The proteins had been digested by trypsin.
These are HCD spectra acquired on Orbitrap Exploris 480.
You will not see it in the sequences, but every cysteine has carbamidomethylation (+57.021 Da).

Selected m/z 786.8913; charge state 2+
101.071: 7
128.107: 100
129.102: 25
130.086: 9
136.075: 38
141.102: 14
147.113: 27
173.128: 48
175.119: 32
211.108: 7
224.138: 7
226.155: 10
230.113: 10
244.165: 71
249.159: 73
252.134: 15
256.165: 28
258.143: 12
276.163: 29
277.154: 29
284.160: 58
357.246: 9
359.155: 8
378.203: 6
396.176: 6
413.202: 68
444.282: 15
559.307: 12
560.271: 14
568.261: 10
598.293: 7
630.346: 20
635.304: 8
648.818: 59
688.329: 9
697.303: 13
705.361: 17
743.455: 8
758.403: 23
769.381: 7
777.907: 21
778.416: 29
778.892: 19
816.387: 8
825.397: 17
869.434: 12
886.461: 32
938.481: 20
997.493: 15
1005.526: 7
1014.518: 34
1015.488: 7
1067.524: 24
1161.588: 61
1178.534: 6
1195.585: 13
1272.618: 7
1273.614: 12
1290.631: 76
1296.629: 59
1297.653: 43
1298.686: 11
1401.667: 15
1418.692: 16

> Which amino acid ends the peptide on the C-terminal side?
The residue is lysine (K).

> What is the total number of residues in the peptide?
12 residues in total.

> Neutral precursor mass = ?
Taking the proton mass 1.00728 off the m/z and then multiplying by 2 gives 1571.768 Da.

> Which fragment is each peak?
147.113 [y1]; 568.261 [y4]; 697.303 [y5]; 825.397 [y6]; 413.202 [y6++]; 938.481 [y7]; 1067.524 [y8]; 1195.585 [y9]; 598.293 [y9++]; 1296.629 [y10]; 648.818 [y10++]; 705.361 [y11++]; 277.154 [b2]; 378.203 [b3]; 635.304 [b5]; 1005.526 [b8]; 129.102 [y1-H2O]; 130.086 [y1-NH3]; 258.143 [y2-H2O]; 249.159 [a2]; 359.155 [internal-TQE]; 101.071 [Q immonium]; 136.075 [Y immonium]

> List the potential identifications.
YITQELKEYEEK
Confidence: 0.99

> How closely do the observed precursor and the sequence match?
The m/z calculates to 786.8932, so the error is -2.5 ppm.

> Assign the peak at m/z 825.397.
mz=825.397; ion=y6; description=the last 6 residues (KEYEEK), charge 1+

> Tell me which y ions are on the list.
y1, y4, y5, y6, y7, y8, y9, y10 and y11.